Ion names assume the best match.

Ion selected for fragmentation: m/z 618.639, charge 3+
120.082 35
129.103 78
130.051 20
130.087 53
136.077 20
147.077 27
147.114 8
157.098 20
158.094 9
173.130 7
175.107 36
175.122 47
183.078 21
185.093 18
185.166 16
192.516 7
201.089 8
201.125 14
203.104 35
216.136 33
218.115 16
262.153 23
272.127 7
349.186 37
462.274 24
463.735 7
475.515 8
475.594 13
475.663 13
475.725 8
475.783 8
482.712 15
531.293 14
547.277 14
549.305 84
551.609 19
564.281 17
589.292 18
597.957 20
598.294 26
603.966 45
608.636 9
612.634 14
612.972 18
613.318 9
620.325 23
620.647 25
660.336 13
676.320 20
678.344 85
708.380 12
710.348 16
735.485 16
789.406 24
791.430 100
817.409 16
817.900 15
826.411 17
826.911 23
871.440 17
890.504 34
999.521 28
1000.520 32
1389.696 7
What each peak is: none made
Candidates, best first: unassigned
Observed mass: 1852.895 Da

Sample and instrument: Origin (species): Homo sapiens. Tandem affinity purification–mass spectrometry was used to identify interaction partners of SLX4IP and SLX4 in interstrand crosslink repair. HEK293T cells stably expressed SFB-tagged SLX4IP (C-terminal tag) or SLX4 (N- or C-terminal tag), either untreated or treated with mitomycin C; one purification per condition. Enzyme used for proteolysis: trypsin. Mass spectrometer: Q Exactive. Fragmentation method: HCD.